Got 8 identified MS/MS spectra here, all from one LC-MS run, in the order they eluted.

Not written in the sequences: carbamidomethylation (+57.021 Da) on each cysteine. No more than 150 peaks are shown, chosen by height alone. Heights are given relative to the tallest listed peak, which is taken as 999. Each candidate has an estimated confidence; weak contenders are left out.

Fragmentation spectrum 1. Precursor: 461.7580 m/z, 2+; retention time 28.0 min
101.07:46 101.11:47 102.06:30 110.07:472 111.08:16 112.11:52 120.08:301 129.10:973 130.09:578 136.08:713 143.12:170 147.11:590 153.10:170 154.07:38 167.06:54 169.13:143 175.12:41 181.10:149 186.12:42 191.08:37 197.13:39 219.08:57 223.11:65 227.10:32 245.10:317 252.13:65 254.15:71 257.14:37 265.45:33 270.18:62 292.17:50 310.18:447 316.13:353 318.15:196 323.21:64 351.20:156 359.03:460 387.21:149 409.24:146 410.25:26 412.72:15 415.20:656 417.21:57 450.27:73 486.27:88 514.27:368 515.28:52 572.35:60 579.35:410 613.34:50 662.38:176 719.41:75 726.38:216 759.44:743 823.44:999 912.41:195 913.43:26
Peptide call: VPM[+15.9949]AVVYK (very strong)
Explained intensity: 76%
Peak labels: 101.11 imm(K), 129.10 y1-H2O, 130.09 y1-NH3, 136.08 imm(Y), 147.11 y1, 169.13 a2, 191.08 M[+15.9949]A-CO internal, 197.13 b2, 219.08 M[+15.9949]A internal, 245.10 PM[+15.9949] internal, 270.18 AVV internal, 292.17 y2-H2O, 310.18 y2, 316.13 PM[+15.9949]A internal, 318.15 M[+15.9949]AV internal, 351.20 b4-CH4SO, 387.21 a4, 409.24 y3, 410.25 y3 isotope, 415.20 b4, 417.21 M[+15.9949]AVV internal, 450.27 b5-CH4SO, 486.27 a5, 514.27 b5, 515.28 b5 isotope, 579.35 y5, 613.34 b6, 662.38 y6-CH4SO, 726.38 y6, 759.44 y7-CH4SO, 823.44 y7

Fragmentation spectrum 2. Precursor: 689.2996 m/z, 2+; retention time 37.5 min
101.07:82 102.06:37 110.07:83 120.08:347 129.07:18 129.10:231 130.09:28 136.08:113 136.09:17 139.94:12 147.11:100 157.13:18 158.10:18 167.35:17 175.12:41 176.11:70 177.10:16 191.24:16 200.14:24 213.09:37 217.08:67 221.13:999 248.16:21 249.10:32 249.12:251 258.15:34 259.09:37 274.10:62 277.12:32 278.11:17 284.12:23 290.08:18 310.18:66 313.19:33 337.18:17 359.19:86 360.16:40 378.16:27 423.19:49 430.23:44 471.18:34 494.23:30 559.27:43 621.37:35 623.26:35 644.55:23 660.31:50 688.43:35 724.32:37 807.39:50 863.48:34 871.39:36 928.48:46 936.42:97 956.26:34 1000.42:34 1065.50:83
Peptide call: TFEEFTEAM[+15.9949]EK (very strong)
Explained intensity: 65%
Peak labels: 102.06 imm(E), 120.08 imm(F), 129.10 y1-H2O, 130.09 y1-NH3, 147.11 y1, 221.13 a2, 249.12 b2, 258.15 y2-H2O, 259.09 EE internal, 277.12 FE internal, 359.19 y3-CH4SO, 360.16 b3-H2O, 378.16 b3, 423.19 y3, 430.23 y4-CH4SO, 494.23 y4, 559.27 y5-CH4SO, 623.26 y5, 724.32 y6, 807.39 y7-CH4SO, 871.39 y7, 1000.42 y8

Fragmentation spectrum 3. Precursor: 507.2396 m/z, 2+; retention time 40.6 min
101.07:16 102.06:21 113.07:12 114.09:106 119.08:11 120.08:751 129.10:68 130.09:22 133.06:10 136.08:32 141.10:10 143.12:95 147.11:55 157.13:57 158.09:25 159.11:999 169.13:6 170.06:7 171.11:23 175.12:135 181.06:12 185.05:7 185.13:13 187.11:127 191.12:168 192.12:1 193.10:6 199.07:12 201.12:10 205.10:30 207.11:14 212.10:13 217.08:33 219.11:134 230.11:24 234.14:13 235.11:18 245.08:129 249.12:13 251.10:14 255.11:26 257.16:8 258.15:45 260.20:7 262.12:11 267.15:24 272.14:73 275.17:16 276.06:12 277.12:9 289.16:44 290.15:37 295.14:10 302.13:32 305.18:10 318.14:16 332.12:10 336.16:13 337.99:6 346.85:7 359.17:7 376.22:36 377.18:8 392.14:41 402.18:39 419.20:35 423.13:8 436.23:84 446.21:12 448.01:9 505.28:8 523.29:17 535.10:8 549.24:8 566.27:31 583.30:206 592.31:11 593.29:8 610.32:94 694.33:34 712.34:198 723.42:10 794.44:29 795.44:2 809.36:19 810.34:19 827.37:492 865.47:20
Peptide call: SVDEFFNR (very strong)
Explained intensity: 70%
Peak labels: 102.06 imm(E), 120.08 imm(F), 158.09 y1-NH3, 159.11 a2, 175.12 y1, 187.11 b2, 217.08 DE-CO internal, 245.08 DE internal, 249.12 EF-CO internal, 262.12 FN internal, 267.15 FF-CO internal, 272.14 y2-NH3, 277.12 EF internal, 289.16 y2, 295.14 FF internal, 302.13 b3, 392.14 DEF internal, 419.20 y3-NH3, 436.23 y3, 566.27 y4-NH3, 583.30 y4, 694.33 y5-H2O, 712.34 y5, 809.36 y6-H2O, 810.34 y6-NH3, 827.37 y6
Apparently also in the isolation window: FAAISFTQK (2+, m/z 506.78): 147.11 y1, 219.11 b2, 275.17 y2, 290.15 b3, 376.22 y3, 523.29 y4, 610.32 y5, 794.44 y7

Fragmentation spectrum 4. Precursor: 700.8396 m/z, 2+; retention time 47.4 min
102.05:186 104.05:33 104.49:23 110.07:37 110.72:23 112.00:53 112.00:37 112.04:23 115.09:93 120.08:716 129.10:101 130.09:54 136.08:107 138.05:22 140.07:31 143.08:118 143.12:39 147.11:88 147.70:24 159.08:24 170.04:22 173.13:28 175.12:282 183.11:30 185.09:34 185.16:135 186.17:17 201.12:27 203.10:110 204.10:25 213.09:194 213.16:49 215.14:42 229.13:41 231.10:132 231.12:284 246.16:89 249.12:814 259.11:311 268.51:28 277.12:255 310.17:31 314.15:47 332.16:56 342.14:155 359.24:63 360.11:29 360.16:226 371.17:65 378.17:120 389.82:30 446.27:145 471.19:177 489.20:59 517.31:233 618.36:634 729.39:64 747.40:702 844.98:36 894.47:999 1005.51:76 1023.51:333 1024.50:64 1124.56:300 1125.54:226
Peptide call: EFTEFETASLAR (very strong)
Explained intensity: 70%
Peak labels: 102.05 a1, 120.08 imm(F), 159.08 AS internal, 173.13 SL-CO internal, 175.12 y1, 183.11 SL-H2O internal, 201.12 SL internal, 229.13 y2-NH3, 246.16 y2, 249.12 a2, 259.11 b2-H2O, 277.12 b2, 359.24 y3, 360.16 b3-H2O, 378.17 b3, 446.27 y4, 489.20 b4-H2O, 517.31 y5, 618.36 y6, 729.39 y7-H2O, 747.40 y7, 894.47 y8, 1005.51 y9-H2O, 1023.51 y9, 1124.56 y10

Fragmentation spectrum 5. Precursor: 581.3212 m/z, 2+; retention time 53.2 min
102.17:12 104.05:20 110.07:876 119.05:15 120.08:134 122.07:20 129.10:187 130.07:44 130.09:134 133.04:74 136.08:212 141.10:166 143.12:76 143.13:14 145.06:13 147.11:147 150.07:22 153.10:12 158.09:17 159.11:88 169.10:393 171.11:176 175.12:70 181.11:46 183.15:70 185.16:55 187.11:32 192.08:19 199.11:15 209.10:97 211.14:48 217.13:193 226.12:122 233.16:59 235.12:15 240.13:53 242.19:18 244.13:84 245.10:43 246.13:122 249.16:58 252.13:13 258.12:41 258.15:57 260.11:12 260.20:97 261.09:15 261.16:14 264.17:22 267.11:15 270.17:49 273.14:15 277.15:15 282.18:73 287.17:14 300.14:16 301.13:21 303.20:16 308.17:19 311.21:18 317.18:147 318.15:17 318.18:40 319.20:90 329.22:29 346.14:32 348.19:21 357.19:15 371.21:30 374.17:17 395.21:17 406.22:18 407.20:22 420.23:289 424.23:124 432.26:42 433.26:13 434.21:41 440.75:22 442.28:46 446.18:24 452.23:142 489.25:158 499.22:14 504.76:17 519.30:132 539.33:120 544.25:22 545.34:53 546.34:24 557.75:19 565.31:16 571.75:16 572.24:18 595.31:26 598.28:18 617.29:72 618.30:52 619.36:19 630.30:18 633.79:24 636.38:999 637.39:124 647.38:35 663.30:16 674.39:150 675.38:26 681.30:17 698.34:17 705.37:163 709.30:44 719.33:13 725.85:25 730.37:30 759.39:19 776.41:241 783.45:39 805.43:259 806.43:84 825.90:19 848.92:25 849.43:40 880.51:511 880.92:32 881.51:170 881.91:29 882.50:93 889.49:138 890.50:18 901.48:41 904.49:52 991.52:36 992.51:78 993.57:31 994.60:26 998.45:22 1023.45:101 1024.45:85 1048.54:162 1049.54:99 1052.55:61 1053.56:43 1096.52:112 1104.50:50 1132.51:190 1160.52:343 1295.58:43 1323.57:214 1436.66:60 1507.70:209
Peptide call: IGSVMEILGSR (strong)
Explained intensity: 14%
Peak labels: 104.05 imm(M), 143.12 a2, 153.10 b2-H2O, 158.09 y1-NH3, 171.11 b2, 175.12 y1, 240.13 b3-H2O, 258.15 b3, 264.17 y5-H2O++, 432.26 y4, 433.26 y4 isotope, 545.34 y5, 546.34 y5 isotope, 617.29 b6, 618.30 b6 isotope, 674.39 y6, 675.38 y6 isotope, 730.37 b7, 805.43 y7, 806.43 y7 isotope, 904.49 y8, 991.52 y9, 1048.54 y10, 1049.54 y10 isotope

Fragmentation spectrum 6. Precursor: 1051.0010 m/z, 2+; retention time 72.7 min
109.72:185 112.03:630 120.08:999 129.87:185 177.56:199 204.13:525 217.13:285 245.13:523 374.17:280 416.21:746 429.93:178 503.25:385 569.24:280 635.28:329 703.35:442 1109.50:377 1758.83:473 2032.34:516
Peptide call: FPFEFNPASDFVSISPDGK (strong)
Explained intensity: 54%
Peak labels: 120.08 imm(F), 204.13 y2, 217.13 a2, 245.13 b2, 374.17 PFE internal, 416.21 y4, 503.25 y5, 635.28 PFEFN internal

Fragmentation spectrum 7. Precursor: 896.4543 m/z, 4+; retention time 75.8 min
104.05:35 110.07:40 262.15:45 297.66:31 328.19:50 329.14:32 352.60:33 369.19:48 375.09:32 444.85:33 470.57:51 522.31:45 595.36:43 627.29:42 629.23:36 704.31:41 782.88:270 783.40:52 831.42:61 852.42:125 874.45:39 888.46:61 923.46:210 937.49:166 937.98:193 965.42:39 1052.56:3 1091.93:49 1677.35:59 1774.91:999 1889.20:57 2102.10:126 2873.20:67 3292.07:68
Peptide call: RPDILLFAGEAHEDPLVIDAAADMVASQDFISR (strong)
Explained intensity: 70%
Peak labels: 104.05 imm(M), 110.07 imm(H), 262.15 y2, 328.19 VID internal, 329.14 AGEA internal, 369.19 b3, 522.31 y4, 595.36 b5, 782.88 b14++, 831.42 b15++, 852.42 y7, 923.46 y8, 937.49 b17++, 1774.91 b16, 2102.10 b19

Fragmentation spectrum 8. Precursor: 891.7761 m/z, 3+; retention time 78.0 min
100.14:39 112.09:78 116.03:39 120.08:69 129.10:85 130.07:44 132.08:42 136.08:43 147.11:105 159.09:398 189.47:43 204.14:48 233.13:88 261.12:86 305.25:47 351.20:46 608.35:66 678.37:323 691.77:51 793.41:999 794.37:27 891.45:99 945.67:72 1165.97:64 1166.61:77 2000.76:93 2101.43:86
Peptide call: EKTDEELFDLTWPYIANSGIFGK (strong)
Explained intensity: 66%
Peak labels: 120.08 imm(F), 129.10 y1-H2O, 136.08 imm(Y), 147.11 y1, 159.09 imm(W), 204.14 y2, 233.13 PY-CO internal, 261.12 PY internal, 351.20 y3, 608.35 y6, 793.41 y8, 794.37 b13-NH3++, 1166.61 y11

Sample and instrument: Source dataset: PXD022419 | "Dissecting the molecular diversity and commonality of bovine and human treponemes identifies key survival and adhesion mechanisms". Proteolysis: trypsin. Tandem mass spectra were obtained on Q Exactive.